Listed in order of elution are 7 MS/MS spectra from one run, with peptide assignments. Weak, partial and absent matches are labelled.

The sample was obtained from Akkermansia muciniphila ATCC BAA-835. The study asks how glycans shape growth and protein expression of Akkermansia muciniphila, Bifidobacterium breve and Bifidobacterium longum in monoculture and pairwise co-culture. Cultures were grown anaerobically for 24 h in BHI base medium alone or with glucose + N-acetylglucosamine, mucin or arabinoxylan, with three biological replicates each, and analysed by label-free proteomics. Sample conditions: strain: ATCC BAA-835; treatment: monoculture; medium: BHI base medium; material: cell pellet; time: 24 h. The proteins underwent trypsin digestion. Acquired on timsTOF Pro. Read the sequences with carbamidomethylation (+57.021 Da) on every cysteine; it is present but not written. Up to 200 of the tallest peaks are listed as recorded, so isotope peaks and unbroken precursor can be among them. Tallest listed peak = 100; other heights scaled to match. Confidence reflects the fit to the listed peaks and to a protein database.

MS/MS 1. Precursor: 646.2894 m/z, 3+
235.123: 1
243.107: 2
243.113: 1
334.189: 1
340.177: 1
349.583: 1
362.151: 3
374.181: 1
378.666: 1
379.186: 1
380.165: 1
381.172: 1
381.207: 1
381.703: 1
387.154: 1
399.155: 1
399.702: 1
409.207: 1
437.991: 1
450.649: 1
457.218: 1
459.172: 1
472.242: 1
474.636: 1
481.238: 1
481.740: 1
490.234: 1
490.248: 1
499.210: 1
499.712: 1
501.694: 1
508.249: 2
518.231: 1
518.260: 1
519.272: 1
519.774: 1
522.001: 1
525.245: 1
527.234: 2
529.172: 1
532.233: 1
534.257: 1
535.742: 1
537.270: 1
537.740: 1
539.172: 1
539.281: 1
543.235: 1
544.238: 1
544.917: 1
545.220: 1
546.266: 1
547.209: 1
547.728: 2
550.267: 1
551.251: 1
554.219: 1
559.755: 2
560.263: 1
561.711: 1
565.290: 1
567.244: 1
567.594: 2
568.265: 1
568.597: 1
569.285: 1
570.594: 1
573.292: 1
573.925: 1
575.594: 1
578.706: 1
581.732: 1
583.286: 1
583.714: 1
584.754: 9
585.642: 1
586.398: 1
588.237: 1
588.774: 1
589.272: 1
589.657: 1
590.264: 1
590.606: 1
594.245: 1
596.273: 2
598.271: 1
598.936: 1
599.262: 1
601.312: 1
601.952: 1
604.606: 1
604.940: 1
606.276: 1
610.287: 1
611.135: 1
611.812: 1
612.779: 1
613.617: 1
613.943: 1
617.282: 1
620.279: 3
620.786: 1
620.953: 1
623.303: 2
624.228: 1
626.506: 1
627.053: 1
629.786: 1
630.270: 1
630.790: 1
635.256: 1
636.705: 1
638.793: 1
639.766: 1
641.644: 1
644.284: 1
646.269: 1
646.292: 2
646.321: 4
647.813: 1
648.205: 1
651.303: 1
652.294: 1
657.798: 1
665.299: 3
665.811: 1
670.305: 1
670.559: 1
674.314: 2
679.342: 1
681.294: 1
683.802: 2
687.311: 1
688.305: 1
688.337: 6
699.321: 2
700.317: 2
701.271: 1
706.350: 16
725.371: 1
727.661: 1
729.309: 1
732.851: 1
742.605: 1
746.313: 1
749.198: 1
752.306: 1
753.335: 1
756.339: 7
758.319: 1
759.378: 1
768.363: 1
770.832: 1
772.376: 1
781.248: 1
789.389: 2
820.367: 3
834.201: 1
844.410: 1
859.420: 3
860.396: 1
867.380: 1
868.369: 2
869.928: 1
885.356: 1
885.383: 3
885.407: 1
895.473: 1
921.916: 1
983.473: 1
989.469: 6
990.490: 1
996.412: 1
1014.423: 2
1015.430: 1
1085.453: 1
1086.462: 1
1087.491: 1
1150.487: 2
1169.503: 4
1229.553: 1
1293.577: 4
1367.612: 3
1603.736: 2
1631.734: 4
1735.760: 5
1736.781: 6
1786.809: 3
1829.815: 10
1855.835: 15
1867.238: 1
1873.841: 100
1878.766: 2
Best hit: HPVTSPMTAEEGTAFHHS via the M+1 peak (confidence 0.90)
PTMs: none
Calculated monoisotopic mass: 1934.8581 Da
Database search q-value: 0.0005
Fragment ions:
243.107  y2
334.189  b3
380.165  y3
527.234  y4
543.235  y10 2+
584.754  y11-H2O 2+
598.271  y5
601.312  b6-H2O
699.321  y6
756.339  y7
885.383  y8
996.412  y9-H2O
1014.423  y9
1015.430  y9 isotope
1085.453  y10
1086.462  y10 isotope

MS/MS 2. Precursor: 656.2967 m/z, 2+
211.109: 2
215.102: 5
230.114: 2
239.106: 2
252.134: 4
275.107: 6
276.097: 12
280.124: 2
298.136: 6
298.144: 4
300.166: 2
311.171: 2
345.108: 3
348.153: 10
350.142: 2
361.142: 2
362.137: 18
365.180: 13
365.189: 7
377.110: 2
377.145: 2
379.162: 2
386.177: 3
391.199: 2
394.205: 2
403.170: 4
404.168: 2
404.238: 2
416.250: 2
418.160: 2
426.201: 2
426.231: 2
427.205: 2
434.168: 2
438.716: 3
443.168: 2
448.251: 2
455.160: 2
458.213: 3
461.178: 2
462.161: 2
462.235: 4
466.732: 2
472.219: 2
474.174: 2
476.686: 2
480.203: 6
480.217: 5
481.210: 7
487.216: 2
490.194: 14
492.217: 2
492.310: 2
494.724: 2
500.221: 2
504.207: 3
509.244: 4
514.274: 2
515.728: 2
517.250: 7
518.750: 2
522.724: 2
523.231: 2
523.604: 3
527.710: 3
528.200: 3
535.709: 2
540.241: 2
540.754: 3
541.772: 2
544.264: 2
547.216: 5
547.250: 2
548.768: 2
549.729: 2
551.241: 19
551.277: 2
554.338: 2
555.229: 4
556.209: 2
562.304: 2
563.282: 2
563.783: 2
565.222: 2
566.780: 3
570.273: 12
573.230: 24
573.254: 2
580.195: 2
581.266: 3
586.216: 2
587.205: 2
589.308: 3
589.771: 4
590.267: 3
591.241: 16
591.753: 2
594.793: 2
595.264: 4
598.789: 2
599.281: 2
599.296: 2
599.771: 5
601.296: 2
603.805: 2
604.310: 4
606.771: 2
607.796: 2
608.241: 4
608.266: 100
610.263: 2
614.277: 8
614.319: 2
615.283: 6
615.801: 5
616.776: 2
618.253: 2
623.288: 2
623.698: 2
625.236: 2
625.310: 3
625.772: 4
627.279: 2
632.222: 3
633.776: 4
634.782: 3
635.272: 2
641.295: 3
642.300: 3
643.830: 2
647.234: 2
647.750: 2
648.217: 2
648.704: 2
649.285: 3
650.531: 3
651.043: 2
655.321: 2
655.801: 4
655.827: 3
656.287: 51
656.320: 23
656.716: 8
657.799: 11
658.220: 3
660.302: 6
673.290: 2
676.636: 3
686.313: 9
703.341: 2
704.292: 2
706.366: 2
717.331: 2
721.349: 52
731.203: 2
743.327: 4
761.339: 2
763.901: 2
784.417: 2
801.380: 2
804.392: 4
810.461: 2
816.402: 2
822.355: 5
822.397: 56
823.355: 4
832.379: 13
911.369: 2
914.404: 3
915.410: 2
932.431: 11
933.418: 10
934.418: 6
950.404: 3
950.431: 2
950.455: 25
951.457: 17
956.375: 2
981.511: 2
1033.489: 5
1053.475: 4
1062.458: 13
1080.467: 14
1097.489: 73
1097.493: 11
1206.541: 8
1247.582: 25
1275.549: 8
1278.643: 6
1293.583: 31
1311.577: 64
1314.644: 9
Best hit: DVM[Oxidation]QTIGADW[Dioxidation]K (confidence 0.90)
PTMs: oxidation on M3 and dioxidation on W10
Calculated monoisotopic mass: 1310.5813 Da
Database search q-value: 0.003
Protein match: Uncharacterized protein (Amuc_0513, B2UNY1)
Fragment ions:
215.102  b2
230.114  QT internal
298.136  b3-CH4SO
348.153  y2-NH3
362.137  b3
365.180  y2
377.145  M[Oxidation]QT internal
462.161  GADW[Dioxidation] internal
466.732  y8-H2O 2+
480.203  y3
490.194  b4
540.241  y9-H2O 2+
551.241  y4
566.780  y10-CH4SO 2+
573.230  b5-H2O
589.771  y10-H2O 2+
591.241  b5
598.789  y10 2+
608.266  y5
686.313  b6-H2O
703.341  y6-H2O
721.349  y6
743.327  b7-H2O
761.339  b7
804.392  y7-H2O
822.397  y7
832.379  b8
933.418  y8-NH3
934.418  y8-NH3 isotope
950.455  y8
951.457  y8 isotope
1033.489  y9-CH4SO
1080.467  y9-NH3
1097.493  y9
1311.577  prec

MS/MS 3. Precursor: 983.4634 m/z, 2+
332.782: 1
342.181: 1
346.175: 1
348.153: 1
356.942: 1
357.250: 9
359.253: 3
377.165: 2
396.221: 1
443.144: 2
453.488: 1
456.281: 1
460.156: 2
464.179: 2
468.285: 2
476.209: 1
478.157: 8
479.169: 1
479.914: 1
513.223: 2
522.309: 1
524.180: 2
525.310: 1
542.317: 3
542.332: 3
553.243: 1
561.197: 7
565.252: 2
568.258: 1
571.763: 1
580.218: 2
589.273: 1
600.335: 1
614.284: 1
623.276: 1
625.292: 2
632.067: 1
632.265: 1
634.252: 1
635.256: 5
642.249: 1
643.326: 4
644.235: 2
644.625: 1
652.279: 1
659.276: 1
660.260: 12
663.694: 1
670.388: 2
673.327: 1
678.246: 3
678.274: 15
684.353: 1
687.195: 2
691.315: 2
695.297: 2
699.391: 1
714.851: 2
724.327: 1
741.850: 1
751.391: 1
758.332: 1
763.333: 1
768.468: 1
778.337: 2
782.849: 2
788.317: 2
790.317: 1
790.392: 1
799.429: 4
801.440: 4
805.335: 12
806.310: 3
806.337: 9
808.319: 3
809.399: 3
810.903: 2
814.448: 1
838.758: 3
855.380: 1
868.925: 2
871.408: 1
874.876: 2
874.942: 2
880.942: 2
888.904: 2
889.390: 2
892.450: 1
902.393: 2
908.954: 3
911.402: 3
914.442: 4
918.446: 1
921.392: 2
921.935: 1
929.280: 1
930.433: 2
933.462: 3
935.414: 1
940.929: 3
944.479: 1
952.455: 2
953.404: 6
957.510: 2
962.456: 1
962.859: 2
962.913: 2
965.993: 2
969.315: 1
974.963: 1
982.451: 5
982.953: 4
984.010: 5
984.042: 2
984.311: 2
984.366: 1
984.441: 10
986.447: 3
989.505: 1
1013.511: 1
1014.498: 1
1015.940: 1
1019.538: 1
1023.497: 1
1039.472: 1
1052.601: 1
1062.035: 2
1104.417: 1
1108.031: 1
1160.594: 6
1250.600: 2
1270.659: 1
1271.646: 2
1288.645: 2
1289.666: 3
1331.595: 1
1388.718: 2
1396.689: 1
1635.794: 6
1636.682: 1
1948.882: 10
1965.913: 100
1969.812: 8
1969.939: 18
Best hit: N[Deamidated]NTM[Oxidation]TVQFVDEQGQPIK (confidence 0.75) or NN[Deamidated]TM[Oxidation]TVQFVDEQGQPIK (confidence 0.20)
Protein match: Uncharacterized protein (Amuc_1569, B2ULK3)
Fragment ions, assuming the first:
357.250  y3
396.221  GQPI internal
460.156  b4-H2O
464.179  NTM[Oxidation]T internal
468.285  y4-NH3
478.157  b4
525.310  y5-NH3
542.332  y5
561.197  b5-H2O
660.260  b6-H2O
670.388  y6
678.274  b6
788.317  b7-H2O
799.429  y7
809.399  y14-H2O 2+
868.925  y15 2+
914.442  y8
953.404  b8
974.963  prec-NH3 2+
1013.511  y9
1160.594  y10
1270.659  y11-H2O
1271.646  y11-NH3
1288.645  y11
1635.794  y14
1965.913  prec

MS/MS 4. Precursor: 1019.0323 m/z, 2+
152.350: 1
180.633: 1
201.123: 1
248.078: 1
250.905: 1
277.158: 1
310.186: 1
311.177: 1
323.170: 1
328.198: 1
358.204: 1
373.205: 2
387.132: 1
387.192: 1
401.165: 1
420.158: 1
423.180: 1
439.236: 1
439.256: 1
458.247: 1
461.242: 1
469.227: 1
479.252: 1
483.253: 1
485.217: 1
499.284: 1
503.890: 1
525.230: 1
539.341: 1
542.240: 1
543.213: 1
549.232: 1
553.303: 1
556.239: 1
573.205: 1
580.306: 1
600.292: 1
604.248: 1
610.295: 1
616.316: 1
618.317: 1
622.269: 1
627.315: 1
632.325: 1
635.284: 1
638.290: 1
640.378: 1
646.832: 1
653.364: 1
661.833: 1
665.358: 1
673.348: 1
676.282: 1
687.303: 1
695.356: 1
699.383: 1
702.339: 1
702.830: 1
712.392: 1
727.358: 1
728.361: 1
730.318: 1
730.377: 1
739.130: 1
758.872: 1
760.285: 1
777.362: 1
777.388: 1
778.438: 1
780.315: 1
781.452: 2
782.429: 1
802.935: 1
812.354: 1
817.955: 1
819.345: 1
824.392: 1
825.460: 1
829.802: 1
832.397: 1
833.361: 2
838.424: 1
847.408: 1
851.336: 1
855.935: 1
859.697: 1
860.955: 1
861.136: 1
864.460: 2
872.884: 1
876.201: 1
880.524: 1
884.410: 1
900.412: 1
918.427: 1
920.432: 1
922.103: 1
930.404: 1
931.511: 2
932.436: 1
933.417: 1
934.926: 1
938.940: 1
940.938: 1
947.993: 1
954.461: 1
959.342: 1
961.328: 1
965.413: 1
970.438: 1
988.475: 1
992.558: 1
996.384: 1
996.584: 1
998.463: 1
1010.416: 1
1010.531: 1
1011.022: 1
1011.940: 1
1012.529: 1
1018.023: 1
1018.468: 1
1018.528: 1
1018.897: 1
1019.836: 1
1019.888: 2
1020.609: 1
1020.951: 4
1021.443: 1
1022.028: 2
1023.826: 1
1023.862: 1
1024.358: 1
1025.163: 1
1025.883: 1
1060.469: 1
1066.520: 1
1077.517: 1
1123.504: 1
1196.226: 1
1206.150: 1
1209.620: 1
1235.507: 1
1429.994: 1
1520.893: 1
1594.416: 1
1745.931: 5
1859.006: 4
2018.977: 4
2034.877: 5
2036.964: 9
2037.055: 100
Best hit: AAGKPIDKPNLVCGPVQIC (confidence 0.60)
Fragment ions:
310.186  b4-H2O
311.177  b4-NH3
328.198  b4
616.316  y5
653.364  b7
781.452  b8
833.361  y7
864.460  b17-H2O 2+
932.436  y8
947.993  y17 2+
992.558  b10
1010.531  prec-NH3 2+
1745.931  b17
1859.006  b18
2037.055  prec

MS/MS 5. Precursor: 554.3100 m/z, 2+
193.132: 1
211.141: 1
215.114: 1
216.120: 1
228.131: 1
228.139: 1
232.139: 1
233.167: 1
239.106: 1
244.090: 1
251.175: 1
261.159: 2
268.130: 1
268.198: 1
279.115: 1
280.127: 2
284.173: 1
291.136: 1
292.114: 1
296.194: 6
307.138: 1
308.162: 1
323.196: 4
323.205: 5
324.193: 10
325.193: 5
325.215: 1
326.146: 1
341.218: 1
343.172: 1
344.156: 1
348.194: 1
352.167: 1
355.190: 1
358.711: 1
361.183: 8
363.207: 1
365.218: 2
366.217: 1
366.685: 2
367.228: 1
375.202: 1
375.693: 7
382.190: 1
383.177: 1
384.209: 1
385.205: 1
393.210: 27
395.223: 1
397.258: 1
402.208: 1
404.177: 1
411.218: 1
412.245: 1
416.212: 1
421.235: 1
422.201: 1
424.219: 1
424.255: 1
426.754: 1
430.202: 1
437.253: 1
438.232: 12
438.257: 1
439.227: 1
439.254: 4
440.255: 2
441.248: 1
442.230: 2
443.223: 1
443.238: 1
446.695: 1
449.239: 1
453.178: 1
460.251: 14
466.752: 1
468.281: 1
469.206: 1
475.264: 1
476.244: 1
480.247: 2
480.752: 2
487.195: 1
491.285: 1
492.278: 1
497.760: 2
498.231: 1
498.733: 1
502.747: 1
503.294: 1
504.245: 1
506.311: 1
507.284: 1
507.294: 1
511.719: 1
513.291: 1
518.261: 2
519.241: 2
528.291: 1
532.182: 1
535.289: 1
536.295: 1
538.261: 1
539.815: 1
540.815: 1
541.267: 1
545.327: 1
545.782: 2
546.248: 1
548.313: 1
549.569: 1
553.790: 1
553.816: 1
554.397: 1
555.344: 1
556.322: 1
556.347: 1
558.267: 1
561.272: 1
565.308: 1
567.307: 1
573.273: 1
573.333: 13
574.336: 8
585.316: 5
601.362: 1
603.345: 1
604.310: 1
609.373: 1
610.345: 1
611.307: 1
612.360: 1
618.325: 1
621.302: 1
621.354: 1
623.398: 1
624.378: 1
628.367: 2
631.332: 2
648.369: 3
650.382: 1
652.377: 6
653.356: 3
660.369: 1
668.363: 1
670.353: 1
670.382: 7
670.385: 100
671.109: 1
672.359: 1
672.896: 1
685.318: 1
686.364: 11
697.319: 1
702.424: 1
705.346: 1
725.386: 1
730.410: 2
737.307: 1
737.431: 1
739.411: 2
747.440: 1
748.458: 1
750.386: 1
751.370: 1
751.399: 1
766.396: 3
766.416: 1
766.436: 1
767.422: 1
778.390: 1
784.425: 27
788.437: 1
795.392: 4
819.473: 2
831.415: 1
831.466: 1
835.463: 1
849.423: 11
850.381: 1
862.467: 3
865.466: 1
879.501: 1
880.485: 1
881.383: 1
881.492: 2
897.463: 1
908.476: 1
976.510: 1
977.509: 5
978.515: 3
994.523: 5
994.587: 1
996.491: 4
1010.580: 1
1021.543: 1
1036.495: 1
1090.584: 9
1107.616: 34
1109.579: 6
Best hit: LN[Ammonia-loss]LNPLVEGR (confidence 0.45)
Fragment ions:
211.141  PL internal
215.114  y2-NH3
228.131  LN internal
232.139  y2
296.194  a3
324.193  b3
325.193  b3 isotope
343.172  y3-H2O
344.156  y3-NH3
361.183  y3
384.209  y7-NH3 2+
422.201  N[Ammonia-loss]LNP internal
424.255  NPLV internal
438.232  b4
439.254  PLVE internal
440.255  PLVE internal isotope
443.223  y4-NH3
460.251  y4
497.760  y9 2+
507.294  a5
518.261  b5-NH3
535.289  b5
536.295  b5 isotope
573.333  y5
574.336  y5 isotope
631.332  b6-NH3
648.369  b6
652.377  y6-H2O
653.356  y6-NH3
670.385  y6
730.410  b7-NH3
747.440  b7
766.416  y7-H2O
767.422  y7-H2O isotope
784.425  y7
879.501  y8-H2O
880.485  y8-NH3
976.510  y9-H2O
977.509  y9-NH3
978.515  y9-NH3 isotope
994.523  y9
1107.616  prec

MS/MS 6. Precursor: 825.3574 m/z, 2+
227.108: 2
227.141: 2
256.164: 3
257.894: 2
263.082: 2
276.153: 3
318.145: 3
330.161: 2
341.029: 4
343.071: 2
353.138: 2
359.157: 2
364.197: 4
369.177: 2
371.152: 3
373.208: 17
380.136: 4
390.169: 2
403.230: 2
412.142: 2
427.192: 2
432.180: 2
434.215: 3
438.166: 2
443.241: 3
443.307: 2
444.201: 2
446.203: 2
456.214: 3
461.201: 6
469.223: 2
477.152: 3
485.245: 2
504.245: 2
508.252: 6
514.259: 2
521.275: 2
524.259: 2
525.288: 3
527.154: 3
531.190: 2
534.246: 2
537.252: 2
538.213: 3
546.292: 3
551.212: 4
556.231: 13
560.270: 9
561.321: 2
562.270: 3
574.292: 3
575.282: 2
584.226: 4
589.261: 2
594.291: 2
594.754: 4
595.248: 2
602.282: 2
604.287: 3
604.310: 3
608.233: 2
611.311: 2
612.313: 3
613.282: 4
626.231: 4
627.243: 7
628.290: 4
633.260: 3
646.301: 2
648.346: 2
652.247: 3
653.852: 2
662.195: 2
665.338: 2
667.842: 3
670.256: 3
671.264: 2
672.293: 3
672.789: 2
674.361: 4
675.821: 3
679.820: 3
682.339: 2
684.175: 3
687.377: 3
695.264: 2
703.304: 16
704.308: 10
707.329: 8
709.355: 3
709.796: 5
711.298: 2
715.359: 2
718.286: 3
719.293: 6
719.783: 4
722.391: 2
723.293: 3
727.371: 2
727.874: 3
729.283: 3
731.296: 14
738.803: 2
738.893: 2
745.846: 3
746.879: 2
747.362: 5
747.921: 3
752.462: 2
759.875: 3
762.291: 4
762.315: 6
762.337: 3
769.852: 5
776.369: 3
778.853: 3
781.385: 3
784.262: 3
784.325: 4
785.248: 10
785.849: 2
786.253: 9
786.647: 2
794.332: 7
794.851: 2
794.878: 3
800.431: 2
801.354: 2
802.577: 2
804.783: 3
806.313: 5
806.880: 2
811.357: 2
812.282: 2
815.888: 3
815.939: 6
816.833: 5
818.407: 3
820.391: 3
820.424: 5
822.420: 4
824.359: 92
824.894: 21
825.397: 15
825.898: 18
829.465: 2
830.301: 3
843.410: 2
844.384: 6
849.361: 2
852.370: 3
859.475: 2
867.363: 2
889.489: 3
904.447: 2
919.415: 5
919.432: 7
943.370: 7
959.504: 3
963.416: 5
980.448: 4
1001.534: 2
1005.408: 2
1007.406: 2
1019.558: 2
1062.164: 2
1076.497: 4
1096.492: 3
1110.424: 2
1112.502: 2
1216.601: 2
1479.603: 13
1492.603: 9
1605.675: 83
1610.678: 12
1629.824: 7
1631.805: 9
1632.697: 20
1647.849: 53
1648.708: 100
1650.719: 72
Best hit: LGPYEFICTGDPEK with an aluminium ion in place of three protons (+23.958 Da) (unlocalised) (confidence 0.40)
Fragment ions:
276.153  y2
373.208  y3
551.212  y5-H2O
560.270  b5
652.247  y6-H2O
670.256  y6
671.264  y6 isotope
707.329  b6
731.296  y12-H2O 2+
812.282  y7-H2O
816.833  prec-NH3 2+
820.424  b7
830.301  y7
943.370  y8
980.448  b8
1479.603  y12

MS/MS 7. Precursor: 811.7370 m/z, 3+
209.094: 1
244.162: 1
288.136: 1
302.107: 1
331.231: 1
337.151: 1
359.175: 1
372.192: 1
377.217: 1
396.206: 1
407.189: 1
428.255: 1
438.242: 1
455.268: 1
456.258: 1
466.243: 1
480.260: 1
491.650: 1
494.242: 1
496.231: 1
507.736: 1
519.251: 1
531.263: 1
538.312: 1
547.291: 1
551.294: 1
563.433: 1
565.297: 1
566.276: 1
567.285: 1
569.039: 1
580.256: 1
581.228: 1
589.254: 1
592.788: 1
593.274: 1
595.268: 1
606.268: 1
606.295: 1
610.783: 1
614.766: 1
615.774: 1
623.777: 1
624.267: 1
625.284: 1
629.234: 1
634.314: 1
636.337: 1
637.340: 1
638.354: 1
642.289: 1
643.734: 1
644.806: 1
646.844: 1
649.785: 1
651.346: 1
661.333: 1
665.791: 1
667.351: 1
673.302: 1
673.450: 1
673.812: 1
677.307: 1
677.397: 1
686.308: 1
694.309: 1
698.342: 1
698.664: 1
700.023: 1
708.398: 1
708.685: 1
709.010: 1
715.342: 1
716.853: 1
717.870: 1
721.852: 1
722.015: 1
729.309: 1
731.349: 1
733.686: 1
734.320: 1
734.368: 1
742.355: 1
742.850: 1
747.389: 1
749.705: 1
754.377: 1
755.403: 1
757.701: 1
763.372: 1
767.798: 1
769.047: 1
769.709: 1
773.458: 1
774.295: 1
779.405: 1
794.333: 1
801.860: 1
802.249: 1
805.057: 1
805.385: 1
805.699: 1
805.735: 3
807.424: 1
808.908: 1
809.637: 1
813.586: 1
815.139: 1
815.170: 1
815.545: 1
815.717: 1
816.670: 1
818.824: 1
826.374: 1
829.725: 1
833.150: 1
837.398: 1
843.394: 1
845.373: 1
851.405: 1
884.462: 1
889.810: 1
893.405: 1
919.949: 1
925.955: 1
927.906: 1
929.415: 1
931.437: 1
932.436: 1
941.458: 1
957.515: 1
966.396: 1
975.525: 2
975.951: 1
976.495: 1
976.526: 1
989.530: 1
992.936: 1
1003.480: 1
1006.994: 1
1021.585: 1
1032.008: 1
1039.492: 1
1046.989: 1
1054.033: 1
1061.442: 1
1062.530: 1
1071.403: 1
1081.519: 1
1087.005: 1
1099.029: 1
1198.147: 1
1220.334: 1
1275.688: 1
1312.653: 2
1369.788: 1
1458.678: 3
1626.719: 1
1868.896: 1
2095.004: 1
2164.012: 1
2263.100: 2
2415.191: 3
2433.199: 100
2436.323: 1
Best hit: GIVASHALAEGDSVIPAGVNLNYK plus a calcium ion in place of two protons (+37.947 Da), site not determined (confidence 0.40)
Fragment ions:
407.189  y3-NH3
428.255  b5
466.243  b10-H2O 2+
547.291  b6-H2O
565.297  b6
580.256  b12 2+
614.766  b13-H2O 2+
623.777  b13 2+
634.314  y5-NH3
636.337  b7
651.346  y5
673.302  b14 2+
722.015  y21 3+
742.850  y14 2+
805.735  prec-H2O 3+
807.424  y7
925.955  y18-H2O 2+
975.525  y9
976.526  y9 isotope
1003.480  y19 2+
1046.989  y20 2+
1062.530  b22 2+
1458.678  b15
1868.896  y18
2164.012  y21
2263.100  y22
2433.199  prec